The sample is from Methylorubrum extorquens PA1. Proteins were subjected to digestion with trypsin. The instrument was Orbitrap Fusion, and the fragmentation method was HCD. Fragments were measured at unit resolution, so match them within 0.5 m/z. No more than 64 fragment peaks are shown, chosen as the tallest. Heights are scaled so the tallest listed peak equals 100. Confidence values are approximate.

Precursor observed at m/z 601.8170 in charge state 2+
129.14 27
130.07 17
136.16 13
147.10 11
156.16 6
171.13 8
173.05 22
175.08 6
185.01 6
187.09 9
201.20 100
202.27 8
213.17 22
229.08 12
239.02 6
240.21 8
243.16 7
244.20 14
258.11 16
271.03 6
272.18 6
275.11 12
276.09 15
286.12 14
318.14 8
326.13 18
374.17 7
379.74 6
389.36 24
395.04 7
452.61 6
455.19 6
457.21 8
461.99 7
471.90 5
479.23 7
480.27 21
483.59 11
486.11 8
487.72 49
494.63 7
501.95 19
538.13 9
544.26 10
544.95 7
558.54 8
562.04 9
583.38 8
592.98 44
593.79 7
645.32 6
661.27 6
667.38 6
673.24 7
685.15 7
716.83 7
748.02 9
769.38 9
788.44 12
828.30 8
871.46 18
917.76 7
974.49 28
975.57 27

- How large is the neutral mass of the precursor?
  By the relation M = (m/z − 1.00728) × 2, M is 1201.619 Da.

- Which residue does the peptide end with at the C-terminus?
  Lysine, written K.

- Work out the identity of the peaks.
  147.10 [y1+ +K]; 275.11 [y2+ +K]; 374.17 [y3+ +V]; 788.44 [y7+]; 974.49 [y9+ +GE]; 487.72 [y9++]; 544.26 [y10++ +L]; 229.08 [b2+ +DL]; 286.12 [b3+ +G]; 645.32 [b6+ +EDD]; 201.20 [a2+]; 258.11 [a3+]; 592.98 [parent-H2O++]

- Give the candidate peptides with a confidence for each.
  {"DLGEDDALVKK": "firm, 99%"}

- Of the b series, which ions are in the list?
  b2, b3 and b6.

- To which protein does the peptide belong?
  2-oxoglutarate dehydrogenase E1 component (sucA, Q8KTE5), residues 48 to 58; the same sequence is also encoded elsewhere (other genes: 2).

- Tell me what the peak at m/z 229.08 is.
  The ion b2+ accounts for m/z 229.08: the first 2 residues (DL), charge 1+.

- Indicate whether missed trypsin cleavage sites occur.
  1, C-terminal to K10.